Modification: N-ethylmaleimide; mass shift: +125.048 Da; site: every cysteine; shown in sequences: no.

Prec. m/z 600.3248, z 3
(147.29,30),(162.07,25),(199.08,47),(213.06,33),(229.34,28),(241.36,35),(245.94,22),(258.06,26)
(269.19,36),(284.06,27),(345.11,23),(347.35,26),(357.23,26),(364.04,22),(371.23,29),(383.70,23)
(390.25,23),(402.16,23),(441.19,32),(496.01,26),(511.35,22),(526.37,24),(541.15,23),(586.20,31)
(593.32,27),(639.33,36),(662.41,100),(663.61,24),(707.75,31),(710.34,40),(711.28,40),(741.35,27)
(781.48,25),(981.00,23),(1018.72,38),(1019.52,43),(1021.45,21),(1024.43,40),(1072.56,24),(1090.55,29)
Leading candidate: (ac)-LLLEQAANEIWESIK
Assignment confidence: good
Not ruled out: n/a
Precursor mass error: +0.7 ppm; Bonds covered: 9 of 14; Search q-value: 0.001; From protein: Ubiquitin-like modifier-activating enzyme ATG7 (ATG7, O95352); Protein positions: 103-117; Protein's organism: Homo sapiens; Measured neutral mass: 1797.953 Da
Fragment matches:
662.41: y5
1024.43: b9
710.34: b6
1018.72: y8
639.33: b5
269.19: b2
241.36: a2
147.29: y1
347.35: y3
781.48: b7
1072.56: y9-17
663.61: y5 iso1
511.35: b4

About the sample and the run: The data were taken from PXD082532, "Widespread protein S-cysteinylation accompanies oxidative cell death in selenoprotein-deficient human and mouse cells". Organisms in this study: Homo sapiens and Mus musculus. Recorded for this sample: extract: in-gel tryptic digest. Proteolysis: trypsin. The instrument was Orbitrap Fusion Lumos, and the fragmentation method was HCD. Fragment m/z values are accurate only to about 0.5.